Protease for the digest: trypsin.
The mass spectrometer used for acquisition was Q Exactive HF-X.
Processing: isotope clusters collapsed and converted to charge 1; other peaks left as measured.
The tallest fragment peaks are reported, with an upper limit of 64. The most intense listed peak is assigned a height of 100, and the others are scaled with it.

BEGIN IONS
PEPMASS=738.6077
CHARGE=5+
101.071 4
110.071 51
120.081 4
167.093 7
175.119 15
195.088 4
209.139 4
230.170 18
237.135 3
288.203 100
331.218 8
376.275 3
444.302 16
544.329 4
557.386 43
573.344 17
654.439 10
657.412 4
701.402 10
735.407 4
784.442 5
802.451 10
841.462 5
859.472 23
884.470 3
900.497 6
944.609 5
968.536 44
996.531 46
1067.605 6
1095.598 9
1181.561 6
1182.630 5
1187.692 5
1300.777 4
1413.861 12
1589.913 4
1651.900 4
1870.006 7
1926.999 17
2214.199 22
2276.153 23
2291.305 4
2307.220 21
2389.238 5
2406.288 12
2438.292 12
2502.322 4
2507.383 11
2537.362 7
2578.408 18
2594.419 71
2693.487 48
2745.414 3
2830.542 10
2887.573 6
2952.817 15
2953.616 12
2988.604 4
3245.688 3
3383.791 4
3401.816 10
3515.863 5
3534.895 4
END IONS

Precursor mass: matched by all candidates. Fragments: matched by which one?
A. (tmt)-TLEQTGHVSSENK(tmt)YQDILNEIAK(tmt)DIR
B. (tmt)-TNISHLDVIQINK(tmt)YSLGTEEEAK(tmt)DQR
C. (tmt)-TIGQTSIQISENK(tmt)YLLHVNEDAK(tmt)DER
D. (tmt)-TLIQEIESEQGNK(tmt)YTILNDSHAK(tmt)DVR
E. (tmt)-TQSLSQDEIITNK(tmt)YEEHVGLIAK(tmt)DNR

It is A, (tmt)-TLEQTGHVSSENK(tmt)YQDILNEIAK(tmt)DIR. Tally of matched b and y ions: 29 for A, 2 for B, 4 for C, 5 for D and 2 for E.

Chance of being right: 0.99
Interpreted peaks: Q immonium (101.071) | H immonium (110.071) | internal-GH-CO (167.093) | y1+ (175.119) | internal-GH (195.088) | internal-HV-CO (209.139) | whole tag (230.170) | internal-HV (237.135) | y2+ (288.203) | b1+ (331.218) | b2+ (444.302) | internal-AK(tmt)D (544.329) | b3+ (573.344) | internal-IAK(tmt)D (657.412) | b4+ (701.402) | b5-H2O+ (784.442) | b5+ (802.451) | b6-H2O+ (841.462) | b6+ (859.472) | y6+ (944.609) | a7+ (968.536) | b7+ (996.531) | a8+ (1067.605) | b8+ (1095.598) | b9+ (1182.630) | y8+ (1187.692) | y9+ (1300.777) | y10+ (1413.861) | b13+ (1870.006) | b16+ (2276.153) | y15+ (2291.305) | b17+ (2389.238) | b18+ (2502.322) | y17+ (2507.383) | y18+ (2594.419) | y19+ (2693.487) | b20+ (2745.414) | y20+ (2830.542) | y21+ (2887.573) | y22+ (2988.604) | y24+ (3245.688) | b24-H2O+ (3383.791) | b24+ (3401.816)